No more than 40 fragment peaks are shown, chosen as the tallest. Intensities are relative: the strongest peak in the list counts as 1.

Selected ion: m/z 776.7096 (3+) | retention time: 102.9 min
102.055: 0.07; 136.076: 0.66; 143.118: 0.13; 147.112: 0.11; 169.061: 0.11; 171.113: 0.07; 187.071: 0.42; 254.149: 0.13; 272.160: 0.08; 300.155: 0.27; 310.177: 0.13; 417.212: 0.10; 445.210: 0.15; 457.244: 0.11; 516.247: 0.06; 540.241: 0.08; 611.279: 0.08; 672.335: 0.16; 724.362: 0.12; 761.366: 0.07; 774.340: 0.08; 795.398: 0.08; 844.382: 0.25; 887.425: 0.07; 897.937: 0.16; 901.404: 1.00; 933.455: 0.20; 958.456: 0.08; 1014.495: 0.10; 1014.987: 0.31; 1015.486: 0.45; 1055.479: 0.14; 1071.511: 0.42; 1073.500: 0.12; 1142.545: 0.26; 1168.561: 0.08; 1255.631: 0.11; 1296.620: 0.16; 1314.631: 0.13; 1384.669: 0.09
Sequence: EGIYATATHELAGLGGDSQFYK
Reliability: low
Other candidates: EGIYATATHEIAGLGGDSQFYK [low]
Mass alone cannot separate the I and L versions.
Assignments for the leading candidate: 102.055 a1 | 136.076 Y immonium | 143.118 internal GI-CO | 147.112 y1 | 169.061 b2-H2O | 171.113 internal GI | 187.071 b2 | 272.160 a3 | 300.155 b3 | 310.177 y2 | 445.210 b4-H2O | 457.244 y3 | 516.247 b5-H2O | 672.335 y5 | 761.366 y14^2 | 844.382 y7 | 897.937 y17^2 | 901.404 y8 | 933.455 y18^2 | 1014.495 y9 | 1014.987 y19^2 | 1015.486 y19^2 13C | 1055.479 b10-H2O | 1071.511 y10 | 1142.545 y11 | 1168.561 b11-H2O | 1255.631 y12 | 1296.620 b13-H2O | 1314.631 b13 | 1384.669 y13

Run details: Enzymatic digestion was performed using trypsin. Peptides were fragmented with HCD and the spectra were recorded on Orbitrap Exploris 480.